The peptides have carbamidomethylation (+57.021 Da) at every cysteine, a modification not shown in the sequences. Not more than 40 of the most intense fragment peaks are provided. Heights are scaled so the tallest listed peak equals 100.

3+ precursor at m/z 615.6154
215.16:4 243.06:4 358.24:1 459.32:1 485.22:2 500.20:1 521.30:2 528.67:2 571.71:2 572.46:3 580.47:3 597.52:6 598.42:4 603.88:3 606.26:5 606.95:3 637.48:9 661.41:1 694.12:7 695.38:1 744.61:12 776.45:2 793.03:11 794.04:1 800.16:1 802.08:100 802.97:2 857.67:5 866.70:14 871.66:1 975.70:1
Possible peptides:
  LEDTLMTHQDEQQEK, 99%
Modifications: none
Chemical formula: C75H121N21O31S
Calculated mass: 1843.8258 Da
Mass error: -0.8 ppm
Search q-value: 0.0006
Protein match: DNA polymerase I (polA, A0A0H3K8Y7)
Residues: 256-270
Precursor neutral mass: 1843.824 Da
Interpreted peaks: 215.16 (a2+) | 243.06 (b2+) | 459.32 (b4+) | 571.71 (y9++) | 572.46 (b5+) | 637.48 (y10++) | 694.12 (y11++) | 744.61 (y12++) | 776.45 (y6+) | 793.03 (y13-H2O++) | 802.08 (y13++) | 857.67 (y14-H2O++) | 866.70 (y14++)

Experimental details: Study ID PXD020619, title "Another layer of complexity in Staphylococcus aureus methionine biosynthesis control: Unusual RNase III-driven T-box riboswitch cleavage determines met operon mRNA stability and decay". The sample under study is from Staphylococcus aureus subsp. aureus str. Newman. The sample: strain: Newman; material: cells; medium: chemically defined medium without methionine; treatment: methionine addition after methionine deprivation; dose: 10 mM methionine. Digestion of the proteins employed trypsin. Low-resolution MS/MS; allow 0.5 m/z on fragment masses.